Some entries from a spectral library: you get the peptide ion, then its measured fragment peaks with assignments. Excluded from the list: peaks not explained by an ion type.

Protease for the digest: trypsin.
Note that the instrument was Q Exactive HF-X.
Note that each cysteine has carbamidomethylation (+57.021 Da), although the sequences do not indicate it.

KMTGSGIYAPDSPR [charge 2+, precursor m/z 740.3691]
-----
101.108 : 8 [a1]
104.053 : 6 [imm. M]
175.119 : 31 [y1]
202.082 : 7 [internal GSG]
243.116 : 5 [b2-NH3]
255.146 : 6 [y2-NH3]
260.143 : 17 [b2]
272.172 : 8 [y2]
359.204 : 62 [y3]
361.190 : 8 [b3]
505.245 : 5 [b5]
554.257 : 6 [y5-NH3]
571.284 : 39 [y5]
642.321 : 26 [y6]
647.355 : 7 [a7]
675.351 : 11 [b7]
731.363 : 20 [prec-H2O(2+)]
805.385 : 61 [y7]
838.414 : 6 [b8]
909.452 : 13 [b9]
918.469 : 12 [y8]
975.490 : 32 [y9]
1062.523 : 18 [y10]
1119.544 : 40 [y11]
1121.535 : 11 [b11]
1202.572 : 8 [y12-H2O]
1220.592 : 100 [y12]
1351.632 : 46 [y13]
-----
Estimated confidence: 99%

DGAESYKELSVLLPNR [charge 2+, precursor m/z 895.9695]
-----
102.055 : 8 [imm. E]
136.076 : 49 [imm. Y]
173.056 : 14 [b2]
173.128 : 24 [internal LS-CO]
175.119 : 25 [y1]
183.149 : 19 [internal LP-CO]
201.123 : 13 [internal LS]
211.144 : 13 [internal LP]
212.103 : 10 [internal PN]
216.097 : 9 [a3]
226.082 : 9 [b3-H2O]
244.092 : 37 [b3]
258.144 : 12 [internal KE]
292.165 : 17 [internal YK]
369.188 : 17 [y3-NH3]
373.134 : 13 [b4]
386.214 : 92 [y3]
442.155 : 11 [b5-H2O]
460.167 : 15 [b5]
499.297 : 34 [y4]
584.857 : 8 [y10(2+)]
605.220 : 10 [b6-H2O]
612.381 : 40 [y5]
709.904 : 20 [y12(2+)]
711.446 : 22 [y6]
798.483 : 65 [y7]
838.453 : 47 [y15(2+)]
862.363 : 11 [b8-H2O]
880.364 : 26 [b8]
886.963 : 31 [prec-H2O(2+)]
911.565 : 64 [y8]
993.457 : 19 [b9]
1040.609 : 100 [y9]
1080.482 : 9 [b10]
1168.702 : 60 [y10]
1292.632 : 12 [b12]
1331.767 : 30 [y11]
1418.802 : 29 [y12]
-----
Estimated confidence: 99%